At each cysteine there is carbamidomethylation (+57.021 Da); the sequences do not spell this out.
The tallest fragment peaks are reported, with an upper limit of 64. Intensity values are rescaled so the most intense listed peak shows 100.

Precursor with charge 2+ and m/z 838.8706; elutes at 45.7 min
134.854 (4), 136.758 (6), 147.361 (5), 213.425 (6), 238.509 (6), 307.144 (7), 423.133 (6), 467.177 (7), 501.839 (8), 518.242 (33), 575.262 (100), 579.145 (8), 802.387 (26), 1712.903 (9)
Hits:
1. GDAQDM[Oxidation]QLNIGPNCK, 0.90
Calculated mass: 1675.7294 Da; Matched intensity: 71%; Cleavages seen: 4 of 14; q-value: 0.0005; Protein's organism: Helicobacter pylori; Observed mass: 1675.727 Da
Peak annotations:
y2	307.144
y4	518.242
y5	575.262
y7	802.387

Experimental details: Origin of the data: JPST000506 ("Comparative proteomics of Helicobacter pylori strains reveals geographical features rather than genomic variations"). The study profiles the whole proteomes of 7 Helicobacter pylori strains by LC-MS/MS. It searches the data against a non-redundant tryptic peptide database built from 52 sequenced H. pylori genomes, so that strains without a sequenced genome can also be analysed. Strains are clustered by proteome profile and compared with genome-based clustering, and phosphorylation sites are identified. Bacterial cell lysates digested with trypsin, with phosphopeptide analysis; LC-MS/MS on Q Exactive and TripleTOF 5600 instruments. The sample: organism: Helicobacter pylori. Digested with trypsin.